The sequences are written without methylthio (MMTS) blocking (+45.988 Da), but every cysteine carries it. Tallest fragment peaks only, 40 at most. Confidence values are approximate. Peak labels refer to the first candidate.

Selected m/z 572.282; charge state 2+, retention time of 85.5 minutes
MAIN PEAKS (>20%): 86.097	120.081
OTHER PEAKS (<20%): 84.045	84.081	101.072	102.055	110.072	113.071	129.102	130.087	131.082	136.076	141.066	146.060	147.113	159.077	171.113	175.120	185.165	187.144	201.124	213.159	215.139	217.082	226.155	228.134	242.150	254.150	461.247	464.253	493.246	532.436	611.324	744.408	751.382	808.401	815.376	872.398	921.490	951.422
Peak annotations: 147.11 (y1), 464.25 (y4), 611.32 (y5), 815.38 (y7), 872.40 (y8), 493.25 (y9²⁺), 159.08 (b2), 129.10 (y1-H2O), 130.09 (y1-NH3), 751.38 (y7-CH4SO), 808.40 (y8-CH4SO), 921.49 (y9-CH4SO), 461.25 (y9-CH4SO²⁺), 141.07 (b2-H2O), 254.15 (b3-H2O), 131.08 (a2), 171.11 (int. LG), 187.14 (int. TL-CO), 215.14 (int. TL), 228.13 (int. LGG), 84.08 (imm K-NH3), 86.10 (imm L/I), 120.08 (imm F)
Candidates, best first:
1. GTLGGM(ox)FGM(ox)LK | 0.99
Elemental formula: C49H82N12O15S2; Intensity explained: 76%; Bond coverage: 6 of 10; Protein's organism: Homo sapiens

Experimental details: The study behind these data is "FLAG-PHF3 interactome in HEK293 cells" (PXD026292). Sample: Homo sapiens. Sample details: strain: HEK293T; material: cells (anti-FLAG immunoprecipitate); time: 48 h after transfection. Proteins were cut into peptides with trypsin. Setup: Q Exactive, HCD.